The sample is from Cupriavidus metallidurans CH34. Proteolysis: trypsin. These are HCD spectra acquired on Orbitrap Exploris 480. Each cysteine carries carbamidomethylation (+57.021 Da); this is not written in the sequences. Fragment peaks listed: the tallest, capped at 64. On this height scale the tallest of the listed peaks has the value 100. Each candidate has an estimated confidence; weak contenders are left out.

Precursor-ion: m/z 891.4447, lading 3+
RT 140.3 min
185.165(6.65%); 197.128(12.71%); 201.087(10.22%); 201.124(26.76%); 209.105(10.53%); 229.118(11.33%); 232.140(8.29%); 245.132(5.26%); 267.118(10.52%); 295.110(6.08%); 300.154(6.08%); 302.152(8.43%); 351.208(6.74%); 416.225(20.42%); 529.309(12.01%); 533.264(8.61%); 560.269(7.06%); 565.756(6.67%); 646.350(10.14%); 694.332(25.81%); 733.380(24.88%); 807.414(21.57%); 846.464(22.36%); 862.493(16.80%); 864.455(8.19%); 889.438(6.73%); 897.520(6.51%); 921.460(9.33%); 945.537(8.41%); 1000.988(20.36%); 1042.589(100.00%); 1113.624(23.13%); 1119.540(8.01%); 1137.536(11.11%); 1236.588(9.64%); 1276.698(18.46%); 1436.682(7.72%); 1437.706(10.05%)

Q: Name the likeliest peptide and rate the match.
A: AHWDALLGGTDVCYAPVLSIAEASR
Confidence in the match: very high, 99%

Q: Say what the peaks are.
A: 533.264 y5; 646.350 y6; 733.380 y7; 846.464 y8; 945.537 y9; 1042.589 y10; 1113.624 y11; 1276.698 y12; 209.105 b2; 694.332 b6; 807.414 b7; 921.460 b9; 1137.536 b11; 1236.588 b12; 1119.540 b11-H2O; 560.269 b11-H2O^2; 197.128 int PV; 201.087 int AE; 201.124 int LS; 300.154 int DAL